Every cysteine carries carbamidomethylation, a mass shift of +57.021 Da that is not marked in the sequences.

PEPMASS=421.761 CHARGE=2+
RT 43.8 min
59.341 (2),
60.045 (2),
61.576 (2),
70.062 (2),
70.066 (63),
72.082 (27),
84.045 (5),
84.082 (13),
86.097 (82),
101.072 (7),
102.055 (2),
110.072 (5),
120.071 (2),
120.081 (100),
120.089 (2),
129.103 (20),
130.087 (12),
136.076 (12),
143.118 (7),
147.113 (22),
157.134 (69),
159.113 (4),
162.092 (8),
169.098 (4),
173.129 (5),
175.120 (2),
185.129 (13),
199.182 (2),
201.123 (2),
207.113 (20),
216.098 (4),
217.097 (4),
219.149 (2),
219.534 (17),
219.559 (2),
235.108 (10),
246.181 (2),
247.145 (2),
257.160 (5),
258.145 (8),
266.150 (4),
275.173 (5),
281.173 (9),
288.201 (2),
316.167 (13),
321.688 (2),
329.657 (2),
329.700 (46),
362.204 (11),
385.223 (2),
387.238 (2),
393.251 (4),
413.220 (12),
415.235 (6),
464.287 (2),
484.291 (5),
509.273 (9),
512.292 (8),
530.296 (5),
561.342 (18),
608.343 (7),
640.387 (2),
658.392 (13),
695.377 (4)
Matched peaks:
ion	m/z
y1 +K	147.113
y2 +V	246.181
y3 +F	393.251
y4 +A	464.287
y5 +P	561.342
y5(2+)	281.173
y6 +P	658.392
y6(2+)	329.700
b2 +AL	185.129
y1-18	129.103
y1-17	130.087
a2	157.134
int. PA	169.098
int. FV-28	219.149
int. FV	247.145
int. PPA	266.150
int. PAF	316.167
int. PPAF	413.220
int. PAFV	415.235
P immonium	70.066
V immonium	72.082
K-17 immonium	84.082
L/I immonium	86.097
F immonium	120.081
Putative peptide: ALPPAFVK (prob. 99%)
PTMs: none
Elemental formula: C42H67N9O9
Calculated monoisotopic mass: 841.5062 Da
From protein: Titin (sls, Q9I7U4)
Residues: 369-376

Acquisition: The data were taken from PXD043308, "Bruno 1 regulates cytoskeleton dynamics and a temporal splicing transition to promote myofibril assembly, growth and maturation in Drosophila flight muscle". This one is from Drosophila melanogaster. Conditions of this sample: material: flight muscle. Cleaved with trypsin. Instrument: Q Exactive HF; fragmentation: HCD.